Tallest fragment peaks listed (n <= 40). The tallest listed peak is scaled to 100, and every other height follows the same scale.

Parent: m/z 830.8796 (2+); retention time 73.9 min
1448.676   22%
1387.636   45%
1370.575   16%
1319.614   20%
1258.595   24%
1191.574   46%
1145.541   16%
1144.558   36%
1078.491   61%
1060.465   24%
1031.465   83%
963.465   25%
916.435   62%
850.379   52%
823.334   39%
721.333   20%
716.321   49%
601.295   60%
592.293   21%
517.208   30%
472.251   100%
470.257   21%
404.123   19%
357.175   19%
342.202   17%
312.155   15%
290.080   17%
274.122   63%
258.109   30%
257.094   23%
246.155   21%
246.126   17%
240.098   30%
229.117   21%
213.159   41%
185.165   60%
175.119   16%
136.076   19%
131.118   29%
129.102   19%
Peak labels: 175.119 is y1, 246.155 is y2, 472.251 is y4, 601.295 is y5, 716.321 is y6, 916.435 is y8, 1031.465 is y9, 1144.558 is y10, 1258.595 is y11, 1387.636 is y12, 274.122 is b2, 517.208 is b4, 1060.465 is b9, 246.126 is a2, 229.117 is LD internal, 290.080 is C(+57.02)E internal, 357.175 is ENL internal, 404.123 is C(+57.02)EN internal
Likeliest peptide: LC(+57.02)ENLDSLDEPEAR, probability 0.99
Calculated mass: 1659.7410 Da
Protein match: AP-1 complex subunit beta-1 (AP1B1, Q10567)
Position in protein: 432-445
Measured neutral mass: 1659.745 Da

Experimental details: Sample species: Homo sapiens. Sample details: material: peripheral blood mononuclear cell nuclear extract; treatment: none (nuclear proteome); extract: nuclear extract, FASP digest; method: label-free, SAX fractionation; fraction: SAX pH 3. MS/MS fragmentation: HCD.